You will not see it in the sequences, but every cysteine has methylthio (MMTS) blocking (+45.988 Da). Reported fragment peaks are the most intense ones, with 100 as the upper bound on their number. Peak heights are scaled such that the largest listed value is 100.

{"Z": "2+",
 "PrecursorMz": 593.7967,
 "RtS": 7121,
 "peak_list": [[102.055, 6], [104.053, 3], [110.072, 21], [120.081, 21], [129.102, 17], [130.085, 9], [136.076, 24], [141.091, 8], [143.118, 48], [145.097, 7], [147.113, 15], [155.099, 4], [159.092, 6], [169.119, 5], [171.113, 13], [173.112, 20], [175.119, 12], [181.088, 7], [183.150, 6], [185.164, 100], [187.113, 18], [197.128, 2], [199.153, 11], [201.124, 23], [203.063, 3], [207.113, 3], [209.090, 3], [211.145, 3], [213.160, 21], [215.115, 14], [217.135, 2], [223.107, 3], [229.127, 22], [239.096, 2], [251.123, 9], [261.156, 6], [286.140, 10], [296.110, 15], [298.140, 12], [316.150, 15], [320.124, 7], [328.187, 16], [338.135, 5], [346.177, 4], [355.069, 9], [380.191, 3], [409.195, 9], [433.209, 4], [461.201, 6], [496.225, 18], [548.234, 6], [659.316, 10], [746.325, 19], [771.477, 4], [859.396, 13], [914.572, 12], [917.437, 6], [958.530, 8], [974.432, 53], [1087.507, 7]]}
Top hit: VIDLSYSLCK, 0.99
Monoisotopic mass: 1185.5774 Da
Matched intensity: 52%
Bonds covered: 8 of 9
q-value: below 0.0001
Source protein: Macrophage-expressed gene 1 protein (MPEG1, A0A8V1A5A2)
Location: 64-73
Species: Gallus gallus
Precursor neutral mass: 1185.579 Da
Peak assignments: 185.164 [a2+]; 974.432 [y8+]; 136.076 [Y immonium]; 201.124 [internal LS]; 213.160 [b2+]; 746.325 [y6+]; 496.225 [y4+]; 129.102 [y1-H2O+]; 328.187 [b3+]; 296.110 [y2+]; 147.113 [y1+]; 316.150 [internal DLS]; 859.396 [y7+]; 298.140 [internal DLS-H2O]; 409.195 [y3+]; 130.085 [y1-NH3+]; 1087.507 [y9+]; 320.124 [internal SYS-H2O]; 338.135 [internal SYS]

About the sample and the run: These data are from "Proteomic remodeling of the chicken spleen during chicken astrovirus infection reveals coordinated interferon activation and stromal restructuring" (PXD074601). The biological source of the sample is Gallus gallus. Sample conditions: strain: specific-pathogen-free White Leghorn; material: spleen; time: 4 days post-infection. Peptides were generated by digestion with trypsin. The instrument was Q Exactive.